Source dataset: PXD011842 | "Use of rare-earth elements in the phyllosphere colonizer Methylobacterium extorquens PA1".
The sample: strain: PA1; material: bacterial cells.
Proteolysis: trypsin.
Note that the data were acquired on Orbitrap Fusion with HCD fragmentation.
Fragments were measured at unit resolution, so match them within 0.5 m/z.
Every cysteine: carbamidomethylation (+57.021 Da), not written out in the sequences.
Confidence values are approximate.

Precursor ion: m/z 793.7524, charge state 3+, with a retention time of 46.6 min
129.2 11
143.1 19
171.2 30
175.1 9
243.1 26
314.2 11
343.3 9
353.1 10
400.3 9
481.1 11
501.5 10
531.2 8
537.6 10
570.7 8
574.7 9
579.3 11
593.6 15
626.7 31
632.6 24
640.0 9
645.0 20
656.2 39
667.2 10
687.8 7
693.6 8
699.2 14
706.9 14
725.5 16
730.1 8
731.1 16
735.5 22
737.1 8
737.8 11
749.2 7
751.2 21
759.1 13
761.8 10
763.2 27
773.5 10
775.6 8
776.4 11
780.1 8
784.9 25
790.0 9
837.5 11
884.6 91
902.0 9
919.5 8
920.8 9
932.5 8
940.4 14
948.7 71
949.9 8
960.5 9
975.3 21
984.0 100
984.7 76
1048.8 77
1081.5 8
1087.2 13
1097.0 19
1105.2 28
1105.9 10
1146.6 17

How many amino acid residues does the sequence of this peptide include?
22 residues long.

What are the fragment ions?
143.1 is a2, 171.2 is b2, 175.1 is y1, 314.2 is y2-NH3, 656.2 is y11²⁺ or b13²⁺, 763.2 is y13²⁺, 773.5 is b15²⁺, 837.5 is b9-H2O, 884.6 is y16²⁺, 948.7 is y17²⁺, 984.0 is y18²⁺, 1048.8 is y19²⁺, 1105.2 is y20²⁺

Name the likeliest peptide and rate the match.
AVLEAQGSVLTNKYAEGYPGRR
Assignment confidence: almost certain

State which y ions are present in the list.
y1, y13, y16, y17, y18, y19 and y20.